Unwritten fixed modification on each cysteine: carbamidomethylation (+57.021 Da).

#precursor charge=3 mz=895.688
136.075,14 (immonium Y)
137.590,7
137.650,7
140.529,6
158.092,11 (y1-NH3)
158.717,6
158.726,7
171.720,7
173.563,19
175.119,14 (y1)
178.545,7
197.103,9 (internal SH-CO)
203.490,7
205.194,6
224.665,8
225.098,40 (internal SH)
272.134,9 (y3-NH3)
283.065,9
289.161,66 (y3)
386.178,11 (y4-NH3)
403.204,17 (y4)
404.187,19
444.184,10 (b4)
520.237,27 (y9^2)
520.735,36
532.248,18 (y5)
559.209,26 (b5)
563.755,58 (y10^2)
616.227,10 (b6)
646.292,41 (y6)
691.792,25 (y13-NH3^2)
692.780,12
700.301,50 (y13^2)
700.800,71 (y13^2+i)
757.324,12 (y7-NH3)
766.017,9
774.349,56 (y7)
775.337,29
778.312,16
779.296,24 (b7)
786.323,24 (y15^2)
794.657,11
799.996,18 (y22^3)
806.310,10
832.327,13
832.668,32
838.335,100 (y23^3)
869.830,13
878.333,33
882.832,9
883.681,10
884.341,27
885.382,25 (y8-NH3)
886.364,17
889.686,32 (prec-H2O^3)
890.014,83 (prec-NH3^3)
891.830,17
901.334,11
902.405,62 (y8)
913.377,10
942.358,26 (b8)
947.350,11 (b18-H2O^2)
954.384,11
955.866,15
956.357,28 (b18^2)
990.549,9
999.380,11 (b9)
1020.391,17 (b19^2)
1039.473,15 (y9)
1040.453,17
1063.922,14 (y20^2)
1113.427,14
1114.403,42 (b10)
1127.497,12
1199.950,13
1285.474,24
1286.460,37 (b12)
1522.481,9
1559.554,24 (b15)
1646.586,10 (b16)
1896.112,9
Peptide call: GDDRDGYYGN[Deamidated]GDTGDSHQQNENGGR [99%]
Modifications: deamidation on N10
Formula: C104H149N37O48
Calculated monoisotopic mass: 2684.0356 Da
Share of listed intensity explained: 68%
Cleavages seen: 19 of 24
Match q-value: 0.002
Order not shown by the fragments: G1-D2, G11-D12, T13-D15

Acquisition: Digestion protease: trypsin. Measurements were performed with Orbitrap Fusion as the instrument.